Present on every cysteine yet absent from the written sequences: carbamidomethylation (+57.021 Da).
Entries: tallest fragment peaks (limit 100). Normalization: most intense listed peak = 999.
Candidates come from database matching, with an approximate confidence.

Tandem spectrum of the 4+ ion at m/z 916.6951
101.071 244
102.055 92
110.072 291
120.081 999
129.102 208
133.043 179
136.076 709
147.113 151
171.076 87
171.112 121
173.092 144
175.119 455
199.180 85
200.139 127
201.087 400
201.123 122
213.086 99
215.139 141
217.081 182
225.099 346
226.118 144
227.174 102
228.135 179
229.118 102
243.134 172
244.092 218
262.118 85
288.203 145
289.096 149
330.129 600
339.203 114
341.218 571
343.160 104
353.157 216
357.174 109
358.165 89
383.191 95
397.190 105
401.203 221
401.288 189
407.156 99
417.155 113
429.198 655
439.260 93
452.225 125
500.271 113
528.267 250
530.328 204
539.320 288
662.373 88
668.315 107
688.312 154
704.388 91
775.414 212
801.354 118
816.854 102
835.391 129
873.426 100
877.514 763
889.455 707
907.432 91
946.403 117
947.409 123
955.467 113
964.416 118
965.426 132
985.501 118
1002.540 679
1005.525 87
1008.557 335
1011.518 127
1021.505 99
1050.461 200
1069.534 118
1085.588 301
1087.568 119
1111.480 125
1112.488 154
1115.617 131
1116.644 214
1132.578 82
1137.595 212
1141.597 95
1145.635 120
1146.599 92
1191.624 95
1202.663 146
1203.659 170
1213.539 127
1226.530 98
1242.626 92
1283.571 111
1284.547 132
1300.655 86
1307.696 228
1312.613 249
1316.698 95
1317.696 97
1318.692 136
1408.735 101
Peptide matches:
1. AEEVVPPAMYQFSQYVCQQTGLEMPQLPTPPK	0.90
Theoretical neutral mass: 3662.7459 Da | Error: +1.5 ppm | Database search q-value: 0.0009 | Source protein: MICOS complex subunit MIC13 (Micos13, Q8R404) | Measured neutral mass: 3662.751 Da | Order not shown by the fragments: A1-E2, P6-T20, G21-L22, P25-L27, P28-T29
Peak assignments: immonium Q (101.071) | immonium E (102.055) | immonium F (120.081) | y1-H2O (129.102) | immonium C(cam) (133.043) | immonium Y (136.076) | y1 (147.113) | y3^2 (171.112) | a2 (173.092) | b2 (201.087) | b3 (330.129) | internal PQL (339.203) | y3 (341.218) | internal PPAM (397.190) | a4 (401.203) | internal CQQ (417.155) | b4 (429.198) | y8^2 (439.260) | a5 (500.271) | b5 (528.267) | y5 (539.320) | internal PPAMYQ (688.312) | y8 (877.514) | y9 (1008.557) | y10 (1137.595) | y12 (1307.696)

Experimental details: This one is from Mus musculus. Experimental condition: genotype: wild type; material: heart; extract: integral membrane fraction (carbonate-extracted); time: adult. The digest was prepared with trypsin.